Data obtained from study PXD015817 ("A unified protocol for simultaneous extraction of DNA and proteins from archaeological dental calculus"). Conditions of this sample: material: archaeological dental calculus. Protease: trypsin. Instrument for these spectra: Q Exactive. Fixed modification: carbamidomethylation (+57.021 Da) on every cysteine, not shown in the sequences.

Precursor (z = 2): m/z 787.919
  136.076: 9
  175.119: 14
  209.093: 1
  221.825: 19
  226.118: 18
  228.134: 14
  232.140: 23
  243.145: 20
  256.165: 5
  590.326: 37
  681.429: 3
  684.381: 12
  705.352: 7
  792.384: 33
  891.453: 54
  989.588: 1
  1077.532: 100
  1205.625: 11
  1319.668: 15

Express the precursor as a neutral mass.
The neutral mass is 1573.823 Da, from (m/z − 1.00728) × 2.

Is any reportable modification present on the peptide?
Yes, the peptide is modified: deamidation on N9.

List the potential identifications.
- AAINKWVSN[Deamidated]KTEGR (0.98)

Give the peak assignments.
y1: 175.119
y2: 232.140
y5: 590.326
y6: 705.352
y7: 792.384
y8: 891.453
y9: 1077.532
y10: 1205.625
y11: 1319.668
b3: 256.165
b6: 684.381
int(IN): 228.134
int(NK): 243.145

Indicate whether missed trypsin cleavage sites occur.
2 missed, following K5 and K10.